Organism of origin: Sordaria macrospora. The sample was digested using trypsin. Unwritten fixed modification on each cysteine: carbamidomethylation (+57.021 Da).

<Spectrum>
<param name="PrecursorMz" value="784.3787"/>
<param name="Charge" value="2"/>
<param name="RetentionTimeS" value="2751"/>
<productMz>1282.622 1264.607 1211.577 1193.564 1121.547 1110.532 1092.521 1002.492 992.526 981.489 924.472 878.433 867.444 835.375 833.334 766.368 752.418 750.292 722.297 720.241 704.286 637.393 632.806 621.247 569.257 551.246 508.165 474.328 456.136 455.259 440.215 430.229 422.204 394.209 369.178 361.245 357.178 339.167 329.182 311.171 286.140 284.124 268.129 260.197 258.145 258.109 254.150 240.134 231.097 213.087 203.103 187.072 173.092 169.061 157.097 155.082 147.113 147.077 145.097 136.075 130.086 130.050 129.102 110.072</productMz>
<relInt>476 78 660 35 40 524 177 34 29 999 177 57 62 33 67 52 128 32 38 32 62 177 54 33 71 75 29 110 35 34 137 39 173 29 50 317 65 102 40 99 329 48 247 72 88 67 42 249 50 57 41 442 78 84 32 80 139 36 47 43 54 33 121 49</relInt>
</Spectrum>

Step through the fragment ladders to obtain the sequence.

Precursor at m/z 784.3787 and 2+, hence neutral mass 1566.743 Da.

y ladder, read from the C-terminal end, beginning with water plus a proton (19.018):
y1 147.113: +128.095 = K
y2 260.197: +113.084 = L/I
y3 361.245: +101.048 = T
y4 474.328: +113.083 = L/I
y5 637.393: +163.065 = Y
y6 752.418: +115.025 = D
y7 867.444: +115.026 = D
y8 924.472: +57.028 = G
y9 981.489: +57.017 = G
y10 1110.532: +129.043 = E
y11 1211.577: +101.045 = T
y12 1282.622: +71.045 = A
Remainder from the last y ion to MH+: 285.13 = perhaps E + R, or V + W (order unknown)

b series, read from the N-terminus, beginning at a proton (1.007):
b 187.072: +186.065 = perhaps W, or A + D, or E + G (order unknown)
b 286.140: +99.068 = V
b 357.178: +71.038 = A

Partial sequence: <186.065>VATEGGDDYLTLK. I and L are not distinguished.

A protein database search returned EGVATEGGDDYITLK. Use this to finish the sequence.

186.065 = EG (calculated 186.064)
Peptide mass: 1566.741 Da (calculated).

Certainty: 0.99
Fragment ions: y1-H2O 129.102, y1-NH3 130.086, imm. Y 136.075, AT-CO internal 145.097, y1 147.113, AT-H2O internal 155.082, GV internal 157.097, b2-H2O 169.061, AT internal 173.092, b2 187.072, TE-CO internal 203.103, TE-H2O internal 213.087, TE internal 231.097, a3 258.145, y2 260.197, b3-H2O 268.129, b3 286.140, a4 329.182, b4-H2O 339.167, b4 357.178, y3 361.245, b5-H2O 440.215, y4 474.328, b6-H2O 569.257, y12-H2O++ 632.806, y5 637.393, y6 752.418, y7 867.444, y8 924.472, y9 981.489, y10-H2O 1092.521, y10 1110.532, y11-H2O 1193.564, y11 1211.577, y12-H2O 1264.607, y12 1282.622